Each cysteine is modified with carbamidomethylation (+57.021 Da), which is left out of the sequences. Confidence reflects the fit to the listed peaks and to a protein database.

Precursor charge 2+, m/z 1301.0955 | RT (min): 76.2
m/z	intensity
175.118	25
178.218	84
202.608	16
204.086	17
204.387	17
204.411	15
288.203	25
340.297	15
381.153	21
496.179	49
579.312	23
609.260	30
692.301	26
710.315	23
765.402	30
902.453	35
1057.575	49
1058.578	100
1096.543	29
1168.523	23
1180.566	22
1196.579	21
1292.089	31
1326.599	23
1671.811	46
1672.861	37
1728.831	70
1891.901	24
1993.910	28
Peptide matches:
  DQHDLTYGPFTTEGHHWYQLR: 99%
Modifications: none; Theoretical neutral mass: 2600.1833 Da; Mass error: -2.6 ppm; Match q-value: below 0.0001; From protein: Sterol 26-hydroxylase, mitochondrial (CYP27A1, Q02318); Location: 138-158; Residues the ladder does not order: D1-H3, P9-E13, G14-H15, W17-Q19
Assignments:
m/z 175.118: y1
m/z 288.203: y2
m/z 381.153: b3
m/z 496.179: b4
m/z 609.260: b5
m/z 692.301: b6-H2O
m/z 710.315: b6
m/z 765.402: y5
m/z 902.453: y6
m/z 1096.543: y8
m/z 1292.089: prec-H2O++
m/z 1671.811: y13
m/z 1728.831: y14
m/z 1891.901: y15

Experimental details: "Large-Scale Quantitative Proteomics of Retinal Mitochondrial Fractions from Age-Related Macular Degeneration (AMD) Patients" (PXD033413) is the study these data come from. The sample was prepared from Homo sapiens. Experimental condition: material: retinal pigment epithelium, organelle-enriched fraction; clinical group: early AMD (Minnesota Grading System stage 2). Proteolytic enzyme: trypsin. Recorded on Orbitrap Fusion Lumos.